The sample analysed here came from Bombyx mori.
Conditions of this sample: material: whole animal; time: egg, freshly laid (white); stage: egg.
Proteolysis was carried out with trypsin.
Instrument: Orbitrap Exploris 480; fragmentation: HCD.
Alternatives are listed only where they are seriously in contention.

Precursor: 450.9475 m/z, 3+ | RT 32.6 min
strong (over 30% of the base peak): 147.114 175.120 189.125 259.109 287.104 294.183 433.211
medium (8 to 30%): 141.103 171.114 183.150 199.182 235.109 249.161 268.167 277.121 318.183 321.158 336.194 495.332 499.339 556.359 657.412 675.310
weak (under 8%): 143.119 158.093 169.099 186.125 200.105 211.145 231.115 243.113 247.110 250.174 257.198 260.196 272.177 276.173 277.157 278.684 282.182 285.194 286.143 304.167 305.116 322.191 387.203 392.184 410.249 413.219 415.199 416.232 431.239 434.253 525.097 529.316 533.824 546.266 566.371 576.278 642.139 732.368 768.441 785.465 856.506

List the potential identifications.
K[Carbamidomethyl]VPIAQTGPVRK
Confidence: probable

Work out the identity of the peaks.
147.114 y1
250.174 y4++
257.198 a2
268.167 b2-NH3
278.684 y5++
285.194 b2
495.332 b4
499.339 y4
533.824 y10++
556.359 y5
566.371 b5
657.412 y6
768.441 y7-NH3
785.465 y7
856.506 y8

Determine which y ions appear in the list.
y1, y4, y5, y6, y7, y8 and y10.

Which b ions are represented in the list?
b2, b4 and b5.

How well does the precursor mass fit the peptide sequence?
Calculation gives m/z 450.9454, hence an error of +4.7 ppm.